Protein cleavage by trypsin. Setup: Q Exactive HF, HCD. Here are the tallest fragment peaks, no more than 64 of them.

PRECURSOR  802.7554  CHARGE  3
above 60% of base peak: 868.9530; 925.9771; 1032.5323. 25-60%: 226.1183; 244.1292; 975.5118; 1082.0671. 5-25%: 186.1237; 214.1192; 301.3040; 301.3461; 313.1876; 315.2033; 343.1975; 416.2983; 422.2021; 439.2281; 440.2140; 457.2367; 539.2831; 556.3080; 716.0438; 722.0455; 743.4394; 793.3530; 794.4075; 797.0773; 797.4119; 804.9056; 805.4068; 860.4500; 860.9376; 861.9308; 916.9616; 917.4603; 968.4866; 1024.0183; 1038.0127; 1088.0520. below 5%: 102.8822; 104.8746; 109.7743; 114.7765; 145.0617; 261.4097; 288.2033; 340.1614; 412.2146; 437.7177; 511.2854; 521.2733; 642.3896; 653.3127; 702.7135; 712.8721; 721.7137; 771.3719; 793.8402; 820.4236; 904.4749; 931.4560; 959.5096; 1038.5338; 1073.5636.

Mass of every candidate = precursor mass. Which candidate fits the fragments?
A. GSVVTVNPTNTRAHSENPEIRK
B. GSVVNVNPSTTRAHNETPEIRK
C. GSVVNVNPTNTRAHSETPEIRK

GSVVNVNPTNTRAHSETPEIRK (C).

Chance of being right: 99%
Peak identities:
b(2): 145.06
internal-VN-CO: 186.12
internal-VN: 214.12
b(3)-H2O: 226.12
b(3): 244.13
y(5)-NH3 2+: 313.19
a(4): 315.20
b(4): 343.20
y(3): 416.30
b(5)-H2O: 439.23
b(5)-NH3: 440.21
b(5): 457.24
b(6)-NH3: 539.28
b(6): 556.31
y(5): 642.39
y(12) 2+: 712.87
y(19) 3+: 721.71
y(19) 3+ M+1: 722.05
y(6): 743.44
precursor-NH3 3+: 797.08
precursor-NH3 3+ M+1: 797.41
y(14) 2+: 820.42
y(15)-NH3 2+: 860.45
y(15) 2+: 868.95
y(16)-H2O 2+: 916.96
y(16)-NH3 2+: 917.46
y(16) 2+: 925.98
b(18) 2+: 931.46
y(8): 959.51
y(17) 2+: 975.51
y(18)-NH3 2+: 1024.02
y(18) 2+: 1032.53
y(19)-NH3 2+: 1073.56
y(19) 2+: 1082.07